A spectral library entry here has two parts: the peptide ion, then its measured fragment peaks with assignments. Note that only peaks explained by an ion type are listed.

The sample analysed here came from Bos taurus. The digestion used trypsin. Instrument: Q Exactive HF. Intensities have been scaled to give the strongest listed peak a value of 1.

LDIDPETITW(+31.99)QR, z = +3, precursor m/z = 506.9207
mz=175.1192 int=0.383 <y1>
mz=201.1239 int=0.331 <a2>
mz=229.1168 int=0.245 <b2>
mz=303.1763 int=0.252 <y2>
mz=311.6478 int=0.148 <y4(2+)>
mz=457.2287 int=0.158 <b4>
mz=521.2428 int=0.164 <y3>
mz=522.7643 int=0.244 <y8-H2O(2+)>
mz=622.2963 int=1.000 <y4>
mz=735.3819 int=0.217 <y5>
mz=836.4146 int=0.161 <y6>
Assignment confidence: 90%

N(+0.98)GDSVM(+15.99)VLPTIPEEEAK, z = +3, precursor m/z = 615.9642
mz=129.1021 int=0.105 <y1-H2O>
mz=147.1128 int=0.075 <y1>
mz=181.0971 int=0.107 <PT-H2O internal>
mz=183.1487 int=0.107 <LP-CO internal>
mz=199.1079 int=0.104 <PT internal>
mz=211.1434 int=0.110 <LP internal>
mz=218.1501 int=0.081 <y2>
mz=227.1026 int=0.084 <PE internal>
mz=247.1113 int=0.058 <VM(+15.99) internal>
mz=351.6683 int=0.299 <y6(2+)>
mz=356.1442 int=0.076 <PEE internal>
mz=360.1937 int=0.060 <M(+15.99)VL internal>
mz=456.1700 int=0.078 <b5-H2O>
mz=474.1822 int=0.084 <b5>
mz=476.2348 int=0.082 <y4>
mz=485.1854 int=0.141 <PEEE internal>
mz=507.2575 int=0.099 <y9(2+)>
mz=556.2238 int=0.090 <PEEEA internal>
mz=603.2038 int=0.110 <b6-H2O>
mz=605.2756 int=0.082 <y5>
mz=621.2185 int=0.196 <b6>
mz=692.2913 int=0.059 <a7>
mz=702.3314 int=1.000 <y6>
mz=720.2874 int=0.325 <b7>
mz=833.3674 int=0.158 <b8>
mz=916.4606 int=0.059 <y8>
mz=995.5066 int=0.082 <y9-H2O>
mz=1013.5108 int=0.576 <y9>
mz=1031.4763 int=0.057 <b10>
Assignment confidence: 95%

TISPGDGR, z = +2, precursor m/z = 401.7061
mz=70.0655 int=0.142 <imm(P)>
mz=74.0606 int=0.084 <a1>
mz=86.0969 int=0.267 <imm(L/I)>
mz=175.1193 int=0.226 <y1>
mz=187.1438 int=1.000 <a2>
mz=201.1236 int=0.045 <IS internal>
mz=215.1387 int=0.239 <b2>
mz=232.1405 int=0.208 <y2>
mz=251.1241 int=0.180 <y5(2+)>
mz=294.6407 int=0.062 <y6(2+)>
mz=302.1706 int=0.069 <b3>
mz=392.6968 int=0.067 <parent-H2O(2+)>
mz=404.1860 int=0.080 <y4>
mz=501.2417 int=0.189 <y5>
mz=588.2715 int=0.464 <y6>
Assignment confidence: 98%